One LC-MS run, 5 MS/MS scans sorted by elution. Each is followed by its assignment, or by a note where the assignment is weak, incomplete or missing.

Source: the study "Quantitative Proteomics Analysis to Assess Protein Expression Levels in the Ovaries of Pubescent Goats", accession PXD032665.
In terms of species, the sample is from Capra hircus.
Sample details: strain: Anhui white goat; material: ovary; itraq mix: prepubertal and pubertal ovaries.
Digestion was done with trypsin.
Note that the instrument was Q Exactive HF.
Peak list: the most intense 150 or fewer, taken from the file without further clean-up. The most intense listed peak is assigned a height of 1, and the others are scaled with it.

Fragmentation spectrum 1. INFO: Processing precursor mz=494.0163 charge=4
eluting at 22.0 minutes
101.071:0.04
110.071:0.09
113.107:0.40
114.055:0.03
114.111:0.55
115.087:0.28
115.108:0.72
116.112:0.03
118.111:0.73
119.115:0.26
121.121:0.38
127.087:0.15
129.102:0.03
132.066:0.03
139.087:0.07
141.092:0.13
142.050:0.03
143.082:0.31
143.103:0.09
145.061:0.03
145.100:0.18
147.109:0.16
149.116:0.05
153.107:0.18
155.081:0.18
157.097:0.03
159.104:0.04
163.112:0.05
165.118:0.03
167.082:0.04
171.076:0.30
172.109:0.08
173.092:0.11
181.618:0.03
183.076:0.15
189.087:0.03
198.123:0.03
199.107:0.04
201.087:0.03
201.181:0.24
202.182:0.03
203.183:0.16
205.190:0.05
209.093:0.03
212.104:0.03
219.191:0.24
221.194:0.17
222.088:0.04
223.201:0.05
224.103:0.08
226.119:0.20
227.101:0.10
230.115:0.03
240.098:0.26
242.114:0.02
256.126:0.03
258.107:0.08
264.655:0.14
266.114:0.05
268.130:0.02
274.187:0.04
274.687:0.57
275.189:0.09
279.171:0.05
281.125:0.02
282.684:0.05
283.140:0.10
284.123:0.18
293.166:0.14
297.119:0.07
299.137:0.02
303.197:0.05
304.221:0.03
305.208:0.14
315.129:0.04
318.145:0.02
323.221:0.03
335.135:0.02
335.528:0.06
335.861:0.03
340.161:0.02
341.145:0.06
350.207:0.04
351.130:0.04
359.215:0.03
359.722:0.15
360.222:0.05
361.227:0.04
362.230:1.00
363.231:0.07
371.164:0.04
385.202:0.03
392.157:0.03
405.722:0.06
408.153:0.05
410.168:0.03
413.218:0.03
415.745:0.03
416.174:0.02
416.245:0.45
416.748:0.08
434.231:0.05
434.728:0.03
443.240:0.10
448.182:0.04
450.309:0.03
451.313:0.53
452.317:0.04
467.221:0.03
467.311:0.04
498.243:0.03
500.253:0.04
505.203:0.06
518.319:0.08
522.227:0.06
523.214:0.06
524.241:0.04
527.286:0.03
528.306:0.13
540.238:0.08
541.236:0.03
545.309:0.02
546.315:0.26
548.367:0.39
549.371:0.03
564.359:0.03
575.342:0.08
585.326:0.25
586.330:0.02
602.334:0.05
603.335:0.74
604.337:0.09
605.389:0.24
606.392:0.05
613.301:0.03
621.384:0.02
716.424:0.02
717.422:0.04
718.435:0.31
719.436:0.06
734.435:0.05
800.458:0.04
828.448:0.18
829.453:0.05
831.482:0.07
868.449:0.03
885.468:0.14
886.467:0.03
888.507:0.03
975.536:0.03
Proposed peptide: (itraq8)-GPSGPQGP(ox)SGP(ox)P(ox)GPK(itraq8)
P(correct): 90%
Mass error: -5.8 ppm | Bonds covered: 12 of 14 | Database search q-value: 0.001 | Observed mass: 1972.036 Da | Order not shown by the fragments: P2-S3, P5-Q6
Fragment ions: 101.071 [immonium Q], 113.107 [tag reporter], 114.111 [tag reporter], 115.108 [tag reporter], 116.112 [tag reporter], 118.111 [tag reporter], 119.115 [tag reporter], 121.121 [tag reporter], 127.087 [internal GP-28], 143.082 [internal GP(ox)-28], 145.061 [internal SG], 155.081 [internal GP], 171.076 [internal GP(ox)], 173.092 [internal P(ox)S-28], 183.076 [internal P(ox)S-18], 198.123 [internal PQ-28], 199.107 [internal P(ox)P(ox)-28], 201.087 [internal P(ox)S], 224.103 [internal PSG-18], 226.119 [internal PQ], 227.101 [internal P(ox)P(ox)], 240.098 [internal GP(ox)S-18], 242.114 [internal PSG], 258.107 [internal GP(ox)S], 268.130 [internal P(ox)GP], 274.687 [y2(2+)], 275.189 [y2(2+) 13C], 283.140 [internal GPQ], 284.123 [internal GP(ox)P(ox)], 303.197 [y3(2+)], 305.208 [tag ion], 315.129 [internal GP(ox)SG], 340.161 [internal GPQG], 341.145 [internal GP(ox)P(ox)G], 359.722 [y4(2+)], 360.222 [y4(2+) 13C], 362.230 [b1], 363.231 [b1 13C], 416.245 [y5(2+)], 416.748 [y5(2+) 13C], 451.313 [y1], 452.317 [y1 13C], 467.221 [internal PSGPQ], 518.319 [a3], 524.241 [internal PSGPQG], 528.306 [b3-18], 540.238 [internal PQGP(ox)SG], 546.315 [b3], 548.367 [y2], 549.371 [y2 13C], 575.342 [a4], 585.326 [b4-18], 586.330 [b4-18 13C], 603.335 [b4], 604.337 [b4 13C], 605.389 [y3], 606.392 [y3 13C], 718.435 [y4], 719.436 [y4 13C], 828.448 [b6], 829.453 [b6 13C], 831.482 [y5], 868.449 [b7-17], 885.468 [b7], 886.467 [b7 13C], 888.507 [y6], 975.536 [y7]

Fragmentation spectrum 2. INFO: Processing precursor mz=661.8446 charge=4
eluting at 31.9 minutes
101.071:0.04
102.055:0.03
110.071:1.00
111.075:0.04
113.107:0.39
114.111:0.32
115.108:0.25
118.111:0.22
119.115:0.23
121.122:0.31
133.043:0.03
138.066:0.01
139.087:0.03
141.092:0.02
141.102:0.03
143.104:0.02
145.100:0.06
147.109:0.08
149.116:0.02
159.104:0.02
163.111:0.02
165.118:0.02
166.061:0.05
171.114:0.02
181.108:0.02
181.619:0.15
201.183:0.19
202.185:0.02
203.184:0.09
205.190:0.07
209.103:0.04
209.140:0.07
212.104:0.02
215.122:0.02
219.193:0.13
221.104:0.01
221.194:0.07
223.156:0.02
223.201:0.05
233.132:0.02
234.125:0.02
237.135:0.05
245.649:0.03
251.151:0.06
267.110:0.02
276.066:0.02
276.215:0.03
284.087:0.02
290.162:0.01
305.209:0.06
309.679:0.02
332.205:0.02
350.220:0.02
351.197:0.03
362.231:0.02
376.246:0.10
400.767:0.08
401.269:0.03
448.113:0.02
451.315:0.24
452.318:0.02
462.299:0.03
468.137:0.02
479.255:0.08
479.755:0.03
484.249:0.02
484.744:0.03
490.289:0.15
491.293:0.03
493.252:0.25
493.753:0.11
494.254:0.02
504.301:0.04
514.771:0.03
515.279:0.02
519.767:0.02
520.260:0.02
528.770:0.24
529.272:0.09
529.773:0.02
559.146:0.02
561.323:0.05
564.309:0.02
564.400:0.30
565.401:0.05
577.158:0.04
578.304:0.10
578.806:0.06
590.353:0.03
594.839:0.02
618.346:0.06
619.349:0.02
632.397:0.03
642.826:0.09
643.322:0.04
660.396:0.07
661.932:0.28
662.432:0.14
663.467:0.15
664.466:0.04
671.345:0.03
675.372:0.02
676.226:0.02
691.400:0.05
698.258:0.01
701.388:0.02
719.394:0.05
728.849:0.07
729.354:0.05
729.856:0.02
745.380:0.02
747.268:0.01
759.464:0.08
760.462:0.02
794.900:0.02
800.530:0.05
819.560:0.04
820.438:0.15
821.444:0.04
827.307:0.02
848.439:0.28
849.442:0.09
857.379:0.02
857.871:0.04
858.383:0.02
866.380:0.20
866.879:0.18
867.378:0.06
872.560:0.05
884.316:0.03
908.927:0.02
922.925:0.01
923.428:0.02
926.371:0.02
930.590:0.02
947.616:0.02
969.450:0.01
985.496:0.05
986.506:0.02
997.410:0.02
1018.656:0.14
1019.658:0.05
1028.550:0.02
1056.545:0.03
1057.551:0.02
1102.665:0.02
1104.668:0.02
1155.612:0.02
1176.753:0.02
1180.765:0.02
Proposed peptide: not identified
Observed mass: 2643.349 Da

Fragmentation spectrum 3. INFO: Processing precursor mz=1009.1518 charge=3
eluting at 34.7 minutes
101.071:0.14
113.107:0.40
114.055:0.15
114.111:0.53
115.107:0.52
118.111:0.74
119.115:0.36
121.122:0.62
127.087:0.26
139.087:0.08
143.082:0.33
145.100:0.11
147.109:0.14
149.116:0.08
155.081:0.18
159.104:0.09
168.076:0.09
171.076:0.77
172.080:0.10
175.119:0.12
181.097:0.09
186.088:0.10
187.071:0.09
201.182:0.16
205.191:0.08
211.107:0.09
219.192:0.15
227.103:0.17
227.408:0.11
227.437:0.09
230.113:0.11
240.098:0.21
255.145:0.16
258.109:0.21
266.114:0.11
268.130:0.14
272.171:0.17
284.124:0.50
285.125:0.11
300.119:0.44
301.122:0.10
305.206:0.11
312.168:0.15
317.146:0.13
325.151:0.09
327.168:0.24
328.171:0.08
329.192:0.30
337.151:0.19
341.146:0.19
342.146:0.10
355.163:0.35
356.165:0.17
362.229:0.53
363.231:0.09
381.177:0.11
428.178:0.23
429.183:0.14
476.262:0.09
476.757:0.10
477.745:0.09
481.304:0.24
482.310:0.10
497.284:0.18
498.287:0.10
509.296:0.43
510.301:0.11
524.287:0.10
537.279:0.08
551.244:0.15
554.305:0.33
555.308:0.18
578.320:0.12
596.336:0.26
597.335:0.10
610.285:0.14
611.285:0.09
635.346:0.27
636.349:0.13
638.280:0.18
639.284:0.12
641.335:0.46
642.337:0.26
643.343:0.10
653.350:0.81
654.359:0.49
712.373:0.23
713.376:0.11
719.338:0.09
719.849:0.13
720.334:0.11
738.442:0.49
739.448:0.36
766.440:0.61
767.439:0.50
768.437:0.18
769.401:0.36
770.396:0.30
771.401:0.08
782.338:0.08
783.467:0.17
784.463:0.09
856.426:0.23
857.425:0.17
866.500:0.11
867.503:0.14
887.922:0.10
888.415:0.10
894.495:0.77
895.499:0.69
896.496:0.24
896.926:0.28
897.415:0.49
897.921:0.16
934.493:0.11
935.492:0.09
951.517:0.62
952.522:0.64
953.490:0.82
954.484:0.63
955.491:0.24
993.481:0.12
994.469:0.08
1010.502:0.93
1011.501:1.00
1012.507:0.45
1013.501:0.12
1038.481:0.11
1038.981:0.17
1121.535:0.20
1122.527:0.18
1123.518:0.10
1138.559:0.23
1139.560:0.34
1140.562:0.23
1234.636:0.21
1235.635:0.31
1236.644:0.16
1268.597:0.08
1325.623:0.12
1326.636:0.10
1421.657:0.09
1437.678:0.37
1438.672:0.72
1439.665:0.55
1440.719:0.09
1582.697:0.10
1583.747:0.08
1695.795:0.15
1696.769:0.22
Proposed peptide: (itraq8)-GFSGLQGP(ox)P(ox)GPP(ox)GSP(ox)GEQGPSGASGPAGPR
P(correct): 70%
Other contenders: none of these - 30%
Observed mass: 3024.434 Da
Fragment ions: 101.071 [immonium Q], 113.107 [tag reporter], 114.111 [tag reporter], 115.107 [tag reporter], 118.111 [tag reporter], 119.115 [tag reporter], 121.122 [tag reporter], 127.087 [internal GP-28], 143.082 [internal GP(ox)-28], 155.081 [internal GP], 171.076 [internal GP(ox)], 172.080 [internal GP(ox) 13C], 175.119 [y1], 186.088 [internal QG], 187.071 [internal GE], 211.107 [internal PP(ox)], 227.103 [internal P(ox)P(ox)], 230.113 [internal EQ-28], 240.098 [internal EQ-18], 255.145 [y2-17], 258.109 [internal EQ], 268.130 [internal P(ox)GP], 272.171 [y2], 284.124 [internal GP(ox)P(ox)], 285.125 [internal GP(ox)P(ox) 13C], 300.119 [internal P(ox)GE], 301.122 [internal P(ox)GE 13C], 312.168 [y3-17], 325.151 [internal GPP(ox)G], 329.192 [y3], 341.146 [internal GP(ox)P(ox)G], 342.146 [internal GP(ox)P(ox)G 13C], 355.163 [internal PP(ox)GS], 356.165 [internal PP(ox)GS 13C], 362.229 [b1], 363.231 [b1 13C], 381.177 [internal P(ox)P(ox)GP], 428.178 [internal P(ox)GEQ], 429.183 [internal P(ox)GEQ 13C], 481.304 [a2], 482.310 [a2 13C], 497.284 [y5], 498.287 [y5 13C], 509.296 [b2], 510.301 [b2 13C], 537.279 [y6-17], 551.244 [internal P(ox)P(ox)GPP(ox)G], 554.305 [y6], 555.308 [y6 13C], 578.320 [b3-18], 596.336 [b3], 597.335 [b3 13C], 635.346 [b4-18], 636.349 [b4-18 13C], 641.335 [y7], 642.337 [y7 13C], 643.343 [y7 13C2], 653.350 [b4], 654.359 [b4 13C], 712.373 [y8], 713.376 [y8 13C], 719.338 [y16(2+)], 738.442 [a5], 739.448 [a5 13C], 766.440 [b5], 767.439 [b5 13C], 768.437 [b5 13C2], 769.401 [y9], 856.426 [y10], 857.425 [y10 13C], 866.500 [a6], 894.495 [b6], 895.499 [b6 13C], 896.496 [b6 13C2], 934.493 [b7-17], 935.492 [b7-17 13C], 951.517 [b7], 952.522 [b7 13C], 953.490 [y11], 993.481 [y12-17], 1121.535 [y13-17], 1138.559 [y13], 1234.636 [b10], 1235.635 [b10 13C], 1236.644 [b10 13C2], 1437.678 [y16]

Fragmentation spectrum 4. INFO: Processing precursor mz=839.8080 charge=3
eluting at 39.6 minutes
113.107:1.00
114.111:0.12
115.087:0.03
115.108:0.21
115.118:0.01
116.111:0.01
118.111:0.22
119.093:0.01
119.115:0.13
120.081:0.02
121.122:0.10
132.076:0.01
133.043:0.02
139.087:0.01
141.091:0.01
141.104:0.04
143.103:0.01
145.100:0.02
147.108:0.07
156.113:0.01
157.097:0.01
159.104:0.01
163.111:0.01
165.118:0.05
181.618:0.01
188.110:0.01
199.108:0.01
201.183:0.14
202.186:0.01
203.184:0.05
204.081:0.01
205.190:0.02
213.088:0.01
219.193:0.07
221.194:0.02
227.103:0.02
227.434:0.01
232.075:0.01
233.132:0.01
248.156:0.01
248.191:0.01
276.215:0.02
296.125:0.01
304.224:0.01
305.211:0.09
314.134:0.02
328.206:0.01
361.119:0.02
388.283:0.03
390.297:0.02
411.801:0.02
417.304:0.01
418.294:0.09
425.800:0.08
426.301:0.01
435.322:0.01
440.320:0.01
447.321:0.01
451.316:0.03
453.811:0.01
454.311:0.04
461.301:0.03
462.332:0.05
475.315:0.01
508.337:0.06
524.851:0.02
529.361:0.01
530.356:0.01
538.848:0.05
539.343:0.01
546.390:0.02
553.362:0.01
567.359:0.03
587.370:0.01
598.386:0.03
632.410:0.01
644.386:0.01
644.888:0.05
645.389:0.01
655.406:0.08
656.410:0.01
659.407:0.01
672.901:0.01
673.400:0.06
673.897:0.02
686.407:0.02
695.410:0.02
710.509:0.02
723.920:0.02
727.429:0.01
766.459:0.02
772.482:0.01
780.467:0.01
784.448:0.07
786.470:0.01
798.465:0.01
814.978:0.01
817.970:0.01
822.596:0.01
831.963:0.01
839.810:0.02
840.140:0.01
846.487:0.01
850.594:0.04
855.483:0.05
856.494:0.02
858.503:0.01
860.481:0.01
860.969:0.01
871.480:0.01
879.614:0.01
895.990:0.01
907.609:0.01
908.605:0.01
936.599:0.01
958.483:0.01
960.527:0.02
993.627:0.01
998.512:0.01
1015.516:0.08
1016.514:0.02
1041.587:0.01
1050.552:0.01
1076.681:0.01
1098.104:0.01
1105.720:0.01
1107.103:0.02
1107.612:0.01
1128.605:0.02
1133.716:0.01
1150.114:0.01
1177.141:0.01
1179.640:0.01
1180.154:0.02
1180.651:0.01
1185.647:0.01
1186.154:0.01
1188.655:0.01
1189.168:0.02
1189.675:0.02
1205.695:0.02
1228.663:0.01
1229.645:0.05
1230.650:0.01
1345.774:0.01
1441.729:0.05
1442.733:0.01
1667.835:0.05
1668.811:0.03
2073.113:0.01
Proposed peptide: (itraq8)-LK(itraq8)PEPDTLC(cam)AE(cam)FK(itraq8)
P(correct): 70%
Other contenders: none of these - 30%
Observed mass: 2516.402 Da
Fragment ions: 113.107 [tag reporter], 114.111 [tag reporter], 115.108 [tag reporter], 115.118 [tag reporter], 116.111 [tag reporter], 118.111 [tag reporter], 119.115 [tag reporter], 121.122 [tag reporter], 133.043 [immonium C(cam)], 296.125 [internal PDT-18], 305.211 [tag ion], 314.134 [internal PDT], 390.297 [a1], 418.294 [b1], 425.800 [b2(2+)], 426.301 [b2(2+) 13C], 451.316 [y1], 538.848 [b4(2+)], 587.370 [b5(2+)], 598.386 [y2], 644.888 [b6(2+)], 645.389 [b6(2+) 13C], 686.407 [b7-18(2+)], 695.410 [b7(2+)], 784.448 [y3], 822.596 [a2], 831.963 [b9(2+)], 839.810 [prec(3+)], 840.140 [prec(3+) 13C], 850.594 [b2], 855.483 [y4], 856.494 [y4 13C], 960.527 [b11(2+)], 1015.516 [y5], 1016.514 [y5 13C], 1050.552 [y12(2+)], 1076.681 [b4], 1128.605 [y6], 1229.645 [y7], 1230.650 [y7 13C], 1441.729 [y9], 1442.733 [y9 13C], 1667.835 [y11]

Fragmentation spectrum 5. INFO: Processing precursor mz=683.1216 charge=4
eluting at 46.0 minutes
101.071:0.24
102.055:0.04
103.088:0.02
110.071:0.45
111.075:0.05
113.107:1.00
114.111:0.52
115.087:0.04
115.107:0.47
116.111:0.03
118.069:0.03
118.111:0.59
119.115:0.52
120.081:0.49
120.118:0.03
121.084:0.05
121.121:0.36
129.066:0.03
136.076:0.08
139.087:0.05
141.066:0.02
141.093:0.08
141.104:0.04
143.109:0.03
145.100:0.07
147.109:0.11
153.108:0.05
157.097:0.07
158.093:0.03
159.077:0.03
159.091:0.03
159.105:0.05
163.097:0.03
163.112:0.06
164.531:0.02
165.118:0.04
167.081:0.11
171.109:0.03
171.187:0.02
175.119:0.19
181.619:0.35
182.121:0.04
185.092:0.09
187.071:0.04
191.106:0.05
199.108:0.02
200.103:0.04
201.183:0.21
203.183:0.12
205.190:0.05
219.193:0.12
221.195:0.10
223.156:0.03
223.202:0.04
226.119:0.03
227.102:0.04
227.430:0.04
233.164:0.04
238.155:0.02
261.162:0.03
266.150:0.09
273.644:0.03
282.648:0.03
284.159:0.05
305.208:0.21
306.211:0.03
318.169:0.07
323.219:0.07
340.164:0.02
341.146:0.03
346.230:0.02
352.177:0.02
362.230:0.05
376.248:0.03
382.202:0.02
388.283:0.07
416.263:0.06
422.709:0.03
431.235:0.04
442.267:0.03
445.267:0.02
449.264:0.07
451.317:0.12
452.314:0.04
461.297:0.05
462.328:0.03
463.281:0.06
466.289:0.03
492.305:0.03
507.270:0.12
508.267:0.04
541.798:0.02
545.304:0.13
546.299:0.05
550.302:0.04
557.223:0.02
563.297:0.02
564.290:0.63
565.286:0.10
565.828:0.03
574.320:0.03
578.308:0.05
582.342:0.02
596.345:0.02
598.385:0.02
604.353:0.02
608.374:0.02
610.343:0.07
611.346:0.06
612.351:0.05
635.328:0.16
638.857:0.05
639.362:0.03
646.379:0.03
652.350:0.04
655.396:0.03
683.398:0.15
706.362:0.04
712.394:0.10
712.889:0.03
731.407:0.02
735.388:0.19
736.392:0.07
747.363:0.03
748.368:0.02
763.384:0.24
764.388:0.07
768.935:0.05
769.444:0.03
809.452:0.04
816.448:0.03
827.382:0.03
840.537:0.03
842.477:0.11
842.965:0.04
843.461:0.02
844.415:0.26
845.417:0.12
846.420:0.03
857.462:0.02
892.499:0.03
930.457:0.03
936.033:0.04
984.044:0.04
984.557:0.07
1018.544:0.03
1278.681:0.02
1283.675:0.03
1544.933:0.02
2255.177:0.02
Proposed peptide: (itraq8)-SD(cam)AQPSVFLFK(itraq8)PSDEQLR
P(correct): 55%
Other contenders: none of these - 45%
Observed mass: 2728.457 Da
Fragment ions: 101.071 [immonium Q], 102.055 [immonium E], 113.107 [tag reporter], 114.111 [tag reporter], 115.107 [tag reporter], 116.111 [tag reporter], 118.111 [tag reporter], 119.115 [tag reporter], 120.118 [tag reporter], 121.121 [tag reporter], 158.093 [y1-17], 175.119 [y1], 266.150 [internal PSV-18], 284.159 [internal PSV], 416.263 [y3], 422.709 [y7(2+)], 545.304 [y4], 557.223 [internal PSDEQ], 564.290 [b2], 635.328 [b3], 638.857 [y8(2+)], 639.362 [y8(2+) 13C], 712.394 [y9(2+)], 712.889 [y9(2+) 13C], 735.388 [a4], 736.392 [a4 13C], 747.363 [y6], 748.368 [y6 13C], 763.384 [b4], 764.388 [b4 13C], 768.935 [y10(2+)], 769.444 [y10(2+) 13C], 827.382 [y7-17], 842.477 [y11(2+)], 844.415 [y7], 845.417 [y7 13C], 846.420 [y7 13C2], 930.457 [b6-17], 984.044 [y14(2+)]